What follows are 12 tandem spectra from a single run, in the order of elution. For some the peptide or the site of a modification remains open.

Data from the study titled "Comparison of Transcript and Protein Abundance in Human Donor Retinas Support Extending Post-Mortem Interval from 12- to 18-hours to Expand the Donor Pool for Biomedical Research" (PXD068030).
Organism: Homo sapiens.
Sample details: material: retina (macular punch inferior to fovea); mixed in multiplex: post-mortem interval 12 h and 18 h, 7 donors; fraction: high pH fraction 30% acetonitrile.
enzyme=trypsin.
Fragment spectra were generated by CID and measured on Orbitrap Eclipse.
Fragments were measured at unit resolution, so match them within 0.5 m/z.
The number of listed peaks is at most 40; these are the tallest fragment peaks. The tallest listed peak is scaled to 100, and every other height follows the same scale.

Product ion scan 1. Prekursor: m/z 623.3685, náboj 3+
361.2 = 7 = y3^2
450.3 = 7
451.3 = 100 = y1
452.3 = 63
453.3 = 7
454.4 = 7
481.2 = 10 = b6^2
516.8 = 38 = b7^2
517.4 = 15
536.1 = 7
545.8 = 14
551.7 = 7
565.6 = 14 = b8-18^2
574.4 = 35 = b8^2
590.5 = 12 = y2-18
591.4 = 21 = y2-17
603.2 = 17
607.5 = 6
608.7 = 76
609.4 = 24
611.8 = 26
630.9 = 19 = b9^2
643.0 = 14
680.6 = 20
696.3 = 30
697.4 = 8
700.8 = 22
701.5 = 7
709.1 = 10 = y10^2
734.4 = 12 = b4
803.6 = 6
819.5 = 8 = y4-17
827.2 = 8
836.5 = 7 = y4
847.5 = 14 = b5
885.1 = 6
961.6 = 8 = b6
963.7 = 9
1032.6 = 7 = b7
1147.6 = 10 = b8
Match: [TMTpro]-FPGQLNADLR[Deamidated]K[TMTpro] (confidence 90%)
Bond coverage: 8 of 10 | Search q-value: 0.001 | Residues the ladder does not order: P2-Q4

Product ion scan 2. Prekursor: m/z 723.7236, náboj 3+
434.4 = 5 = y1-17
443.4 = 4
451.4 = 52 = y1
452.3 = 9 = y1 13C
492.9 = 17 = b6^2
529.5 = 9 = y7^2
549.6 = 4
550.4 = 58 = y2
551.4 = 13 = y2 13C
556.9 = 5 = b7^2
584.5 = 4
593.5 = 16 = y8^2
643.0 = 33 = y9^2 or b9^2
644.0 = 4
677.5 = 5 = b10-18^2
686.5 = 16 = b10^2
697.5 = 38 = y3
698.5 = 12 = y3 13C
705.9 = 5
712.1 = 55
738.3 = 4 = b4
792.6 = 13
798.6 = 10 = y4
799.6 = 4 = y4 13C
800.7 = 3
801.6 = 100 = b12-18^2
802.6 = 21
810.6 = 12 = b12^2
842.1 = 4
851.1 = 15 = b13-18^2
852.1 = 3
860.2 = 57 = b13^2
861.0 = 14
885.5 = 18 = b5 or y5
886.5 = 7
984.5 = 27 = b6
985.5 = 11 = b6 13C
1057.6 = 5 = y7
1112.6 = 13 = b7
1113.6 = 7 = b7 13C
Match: [TMTpro]-QMSSFVQN[Deamidated]GSTFVK[TMTpro] (confidence 70%) or anything else (confidence 30%)

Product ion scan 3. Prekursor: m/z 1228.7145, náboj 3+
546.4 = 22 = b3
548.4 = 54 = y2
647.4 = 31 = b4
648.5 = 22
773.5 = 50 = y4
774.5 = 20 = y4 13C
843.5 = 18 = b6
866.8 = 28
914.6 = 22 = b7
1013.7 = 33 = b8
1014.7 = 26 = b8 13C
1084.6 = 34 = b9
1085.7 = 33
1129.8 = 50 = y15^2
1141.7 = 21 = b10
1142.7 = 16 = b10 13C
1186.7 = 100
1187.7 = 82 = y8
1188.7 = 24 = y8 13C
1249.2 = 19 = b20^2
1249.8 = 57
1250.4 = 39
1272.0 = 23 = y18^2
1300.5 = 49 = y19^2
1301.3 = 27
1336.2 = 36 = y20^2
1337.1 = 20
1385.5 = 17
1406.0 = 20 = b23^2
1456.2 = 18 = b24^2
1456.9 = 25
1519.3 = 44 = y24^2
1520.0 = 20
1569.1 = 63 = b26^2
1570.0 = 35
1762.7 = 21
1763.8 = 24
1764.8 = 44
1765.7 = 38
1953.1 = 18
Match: [TMTpro]-AGITPVAVAGPSTPLEADLK[TMTpro]PSQ[Deamidated]TPQPK[TMTpro] (confidence 80%) or [TMTpro]-AGITPVAVAGPSTPLEADLK[TMTpro]PSQTPQPK[TMTpro] picked at isotope +1 (confidence 5%) or anything else (confidence 15%)
The 1 Da shift has two readings: isotope or deamidation.
Source protein: Receptor expression-enhancing protein 6 (REEP6, Q96HR9)

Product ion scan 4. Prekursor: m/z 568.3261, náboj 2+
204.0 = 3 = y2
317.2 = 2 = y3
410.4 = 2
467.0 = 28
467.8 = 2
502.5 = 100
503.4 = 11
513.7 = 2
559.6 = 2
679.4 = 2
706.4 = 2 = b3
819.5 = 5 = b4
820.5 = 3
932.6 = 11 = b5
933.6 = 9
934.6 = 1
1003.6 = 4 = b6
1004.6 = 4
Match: [TMTpro]-WSQLLAN (confidence 90%)
Bond coverage: 4 of 6 | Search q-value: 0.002 | Source protein: Spectrin alpha chain, non-erythrocytic 1 (SPTAN1, Q13813) | Residues the ladder does not order: W1-Q3

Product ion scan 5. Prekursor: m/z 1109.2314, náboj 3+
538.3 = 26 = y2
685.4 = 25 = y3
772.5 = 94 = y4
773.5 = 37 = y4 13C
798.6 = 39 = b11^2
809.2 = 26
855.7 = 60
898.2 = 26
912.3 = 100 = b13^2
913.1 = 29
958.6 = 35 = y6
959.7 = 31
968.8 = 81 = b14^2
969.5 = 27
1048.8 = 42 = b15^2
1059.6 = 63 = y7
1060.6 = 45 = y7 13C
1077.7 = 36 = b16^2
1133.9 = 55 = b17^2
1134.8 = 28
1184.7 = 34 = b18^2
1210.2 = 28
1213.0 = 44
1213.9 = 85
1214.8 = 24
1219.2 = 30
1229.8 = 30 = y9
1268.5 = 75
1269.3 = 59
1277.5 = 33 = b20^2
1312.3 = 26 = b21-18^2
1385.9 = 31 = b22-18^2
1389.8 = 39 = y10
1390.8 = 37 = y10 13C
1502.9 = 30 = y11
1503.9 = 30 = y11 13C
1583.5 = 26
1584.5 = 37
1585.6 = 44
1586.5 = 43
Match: [TMTpro]-ADQELMTYSHDN[Deamidated]IIC[Carbamidomethyl]GITSVSFSK[TMTpro] (confidence 40%) or [TMTpro]-ADQELMTYSHDNIIC[Carbamidomethyl]GITSVSFSK[TMTpro] picked at isotope +1 (confidence 25%) or [TMTpro]-ADQ[Deamidated]ELMTYSHDNIIC[Carbamidomethyl]GITSVSFSK[TMTpro] (confidence 10%) or anything else (confidence 25%)

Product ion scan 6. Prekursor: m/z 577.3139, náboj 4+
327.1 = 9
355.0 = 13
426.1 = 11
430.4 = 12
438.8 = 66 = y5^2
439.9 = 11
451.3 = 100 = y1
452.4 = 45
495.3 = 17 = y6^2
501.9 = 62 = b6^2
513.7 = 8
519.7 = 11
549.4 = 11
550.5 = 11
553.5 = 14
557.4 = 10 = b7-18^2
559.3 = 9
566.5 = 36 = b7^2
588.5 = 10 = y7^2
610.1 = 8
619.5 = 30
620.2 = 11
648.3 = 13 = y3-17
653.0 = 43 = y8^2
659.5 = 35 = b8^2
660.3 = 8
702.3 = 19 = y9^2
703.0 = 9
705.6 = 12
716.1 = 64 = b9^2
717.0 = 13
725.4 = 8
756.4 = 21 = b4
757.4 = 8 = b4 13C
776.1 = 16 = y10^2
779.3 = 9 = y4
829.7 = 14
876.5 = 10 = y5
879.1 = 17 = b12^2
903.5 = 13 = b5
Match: [TMTpro]-NSSYFVEWIPNN[Deamidated]VK[TMTpro] (confidence 65%) or [TMTpro]-NSSYFVEWIPN[Deamidated]NVK[TMTpro] (confidence 35%)
The peaks do not settle the modification site.

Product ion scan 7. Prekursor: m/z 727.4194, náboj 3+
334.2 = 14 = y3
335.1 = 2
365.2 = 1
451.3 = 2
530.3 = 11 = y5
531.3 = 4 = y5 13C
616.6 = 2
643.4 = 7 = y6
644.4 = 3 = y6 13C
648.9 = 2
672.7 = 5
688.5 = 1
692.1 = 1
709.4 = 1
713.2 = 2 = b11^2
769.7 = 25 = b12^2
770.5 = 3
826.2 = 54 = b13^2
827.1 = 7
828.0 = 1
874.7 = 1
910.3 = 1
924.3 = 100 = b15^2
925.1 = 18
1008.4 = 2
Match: [TMTpro]-HIAQLAGNSDLILPVPAF (confidence 90%)
Bond coverage: 4 of 17 | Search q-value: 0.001 | Source protein: Gamma-enolase (ENO2, P09104) | Residues the ladder does not order: H1-L11, P14-V15, P16-F18

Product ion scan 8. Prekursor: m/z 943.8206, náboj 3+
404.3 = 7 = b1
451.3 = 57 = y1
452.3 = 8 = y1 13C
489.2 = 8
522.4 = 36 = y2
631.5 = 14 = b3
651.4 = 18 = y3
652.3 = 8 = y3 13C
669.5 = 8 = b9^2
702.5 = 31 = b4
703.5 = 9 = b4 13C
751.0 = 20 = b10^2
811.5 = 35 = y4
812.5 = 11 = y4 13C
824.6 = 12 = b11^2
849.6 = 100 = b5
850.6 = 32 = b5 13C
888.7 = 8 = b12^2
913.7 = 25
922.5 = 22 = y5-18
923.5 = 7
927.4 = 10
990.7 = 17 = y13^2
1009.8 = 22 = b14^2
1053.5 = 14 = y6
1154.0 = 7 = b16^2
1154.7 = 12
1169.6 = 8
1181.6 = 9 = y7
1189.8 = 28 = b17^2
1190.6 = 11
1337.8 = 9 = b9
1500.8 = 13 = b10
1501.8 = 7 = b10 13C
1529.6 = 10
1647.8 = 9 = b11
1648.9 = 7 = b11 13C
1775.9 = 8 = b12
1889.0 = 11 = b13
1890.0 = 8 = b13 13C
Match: [TMTpro]-VQVAFPFDEYFQIEC[Carbamidomethyl]EAK[TMTpro] picked at isotope +1 (confidence 99%)
Bond coverage: 13 of 17 | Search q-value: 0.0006 | Source protein: Neural cell adhesion molecule L1-like protein (CHL1, O00533) | Residues the ladder does not order: Q2-V3, P6-E9

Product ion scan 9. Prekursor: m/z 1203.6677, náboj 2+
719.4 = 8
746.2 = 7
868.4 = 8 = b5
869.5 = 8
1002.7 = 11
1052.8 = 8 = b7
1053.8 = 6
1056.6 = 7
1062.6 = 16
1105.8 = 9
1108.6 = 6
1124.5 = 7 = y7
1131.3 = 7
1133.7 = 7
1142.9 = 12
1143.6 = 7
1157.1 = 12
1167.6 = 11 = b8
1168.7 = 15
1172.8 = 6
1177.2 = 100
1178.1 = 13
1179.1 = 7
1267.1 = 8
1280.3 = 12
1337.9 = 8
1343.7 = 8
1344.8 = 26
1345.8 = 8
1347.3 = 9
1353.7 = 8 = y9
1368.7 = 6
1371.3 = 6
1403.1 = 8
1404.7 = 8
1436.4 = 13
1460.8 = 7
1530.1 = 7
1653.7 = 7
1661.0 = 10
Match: [TMTpro]-LYGDDALDNALQTFIK[TMTpro] picked at isotope +1 (confidence 85%) or anything else (confidence 15%)
Bond coverage: 4 of 15 | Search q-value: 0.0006 | Source protein: Exportin-7 (XPO7, Q9UIA9) | Residues the ladder does not order: L1-D5, A6-L7, A10-K16

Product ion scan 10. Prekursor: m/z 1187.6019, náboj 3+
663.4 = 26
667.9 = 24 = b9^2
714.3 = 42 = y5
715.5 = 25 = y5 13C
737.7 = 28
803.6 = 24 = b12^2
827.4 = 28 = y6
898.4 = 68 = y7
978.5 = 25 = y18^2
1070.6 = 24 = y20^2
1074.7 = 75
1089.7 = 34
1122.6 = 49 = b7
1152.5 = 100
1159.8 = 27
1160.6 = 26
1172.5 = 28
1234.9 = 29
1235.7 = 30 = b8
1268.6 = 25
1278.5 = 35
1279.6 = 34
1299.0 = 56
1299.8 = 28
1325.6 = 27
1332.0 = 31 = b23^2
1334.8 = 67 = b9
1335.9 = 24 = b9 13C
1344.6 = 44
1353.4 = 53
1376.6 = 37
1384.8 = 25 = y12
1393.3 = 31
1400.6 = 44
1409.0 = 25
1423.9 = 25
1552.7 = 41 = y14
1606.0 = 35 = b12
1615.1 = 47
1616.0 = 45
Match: [TMTpro]-LYQSNLVLVSAIN[Deamidated]GAC[Carbamidomethyl]PAGGC[Carbamidomethyl]LVALTC[Carbamidomethyl]DYR (confidence 85%) or anything else (confidence 15%)
Bond coverage: 10 of 29 | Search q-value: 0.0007 | Source protein: Enoyl-CoA delta isomerase 1, mitochondrial (ECI1, P42126) | Residues the ladder does not order: L1-V7, A11-I12, N13-C16, P17-A18, G19-V23, T26-R30

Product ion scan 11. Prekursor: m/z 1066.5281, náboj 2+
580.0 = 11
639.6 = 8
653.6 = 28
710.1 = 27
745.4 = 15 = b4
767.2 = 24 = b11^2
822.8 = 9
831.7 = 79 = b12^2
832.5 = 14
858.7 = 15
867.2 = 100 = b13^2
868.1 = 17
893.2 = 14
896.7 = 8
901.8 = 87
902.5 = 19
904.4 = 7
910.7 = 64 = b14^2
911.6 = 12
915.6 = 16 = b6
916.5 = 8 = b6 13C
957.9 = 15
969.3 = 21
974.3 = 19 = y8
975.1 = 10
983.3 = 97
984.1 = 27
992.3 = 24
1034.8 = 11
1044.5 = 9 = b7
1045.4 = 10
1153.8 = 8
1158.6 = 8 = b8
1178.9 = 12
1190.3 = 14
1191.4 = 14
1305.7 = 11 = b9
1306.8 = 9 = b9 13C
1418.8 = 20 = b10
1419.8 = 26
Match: [TMTpro]-GVFHGIENFINEASYM (confidence 99%)
Bond coverage: 10 of 15 | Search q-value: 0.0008 | Residues the ladder does not order: G1-H4, G5-I6, Y15-M16

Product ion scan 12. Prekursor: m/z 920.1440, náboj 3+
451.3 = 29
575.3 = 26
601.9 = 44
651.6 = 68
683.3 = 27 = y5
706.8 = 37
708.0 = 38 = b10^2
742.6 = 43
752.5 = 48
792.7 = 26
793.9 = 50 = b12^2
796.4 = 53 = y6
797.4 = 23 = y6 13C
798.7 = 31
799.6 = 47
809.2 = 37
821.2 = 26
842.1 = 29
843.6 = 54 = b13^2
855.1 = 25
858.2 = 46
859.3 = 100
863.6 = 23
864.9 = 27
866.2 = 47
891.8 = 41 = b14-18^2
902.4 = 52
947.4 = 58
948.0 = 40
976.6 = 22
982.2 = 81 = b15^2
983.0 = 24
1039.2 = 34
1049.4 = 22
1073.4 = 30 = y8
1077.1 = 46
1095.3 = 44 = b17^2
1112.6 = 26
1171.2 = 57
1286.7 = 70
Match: [TMTpro]-SEVELVQLVIDGVNYLIDC[Trioxidation]ER (confidence 35%) or anything else (confidence 65%)